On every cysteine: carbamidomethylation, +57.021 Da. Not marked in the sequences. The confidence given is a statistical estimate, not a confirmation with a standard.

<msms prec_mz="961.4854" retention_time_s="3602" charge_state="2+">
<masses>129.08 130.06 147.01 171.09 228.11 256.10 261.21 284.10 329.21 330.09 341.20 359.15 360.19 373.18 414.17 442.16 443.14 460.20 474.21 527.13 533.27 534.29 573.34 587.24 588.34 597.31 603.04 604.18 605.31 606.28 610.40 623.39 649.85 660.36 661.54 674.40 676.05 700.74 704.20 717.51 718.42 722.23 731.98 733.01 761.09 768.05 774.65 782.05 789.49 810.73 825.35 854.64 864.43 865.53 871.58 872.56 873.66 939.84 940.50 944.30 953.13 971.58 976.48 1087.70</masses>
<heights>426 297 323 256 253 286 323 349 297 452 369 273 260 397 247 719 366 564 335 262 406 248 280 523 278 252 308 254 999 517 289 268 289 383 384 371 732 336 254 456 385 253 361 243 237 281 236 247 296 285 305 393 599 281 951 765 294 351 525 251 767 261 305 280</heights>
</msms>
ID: (carb)-DNGLTYKADQISVNVGGK 85%
Elemental formula: C81H132N24O30 | Theoretical neutral mass: 1920.9541 Da | Precursor error: +1.1 ppm | Intensity explained: 16% | Observed mass: 1920.956 Da
Peak labels:
147.01 y1
261.21 y3
474.21 y5
573.34 y6
660.36 y7
1087.70 y11
825.35 y16^2
330.09 b3
782.05 b14^2
129.08 y1-H2O
256.10 b2-NH3
527.13 b5-NH3

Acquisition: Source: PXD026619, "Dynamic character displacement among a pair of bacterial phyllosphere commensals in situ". Species listed for the study: Rhizobium sp. Leaf68 and Sphingomonas sp. Leaf257. Digested with trypsin. The fragmentation method was HCD, and the measurements were made on Orbitrap Fusion. Fragment masses are of low resolution, good to about 0.5 m/z.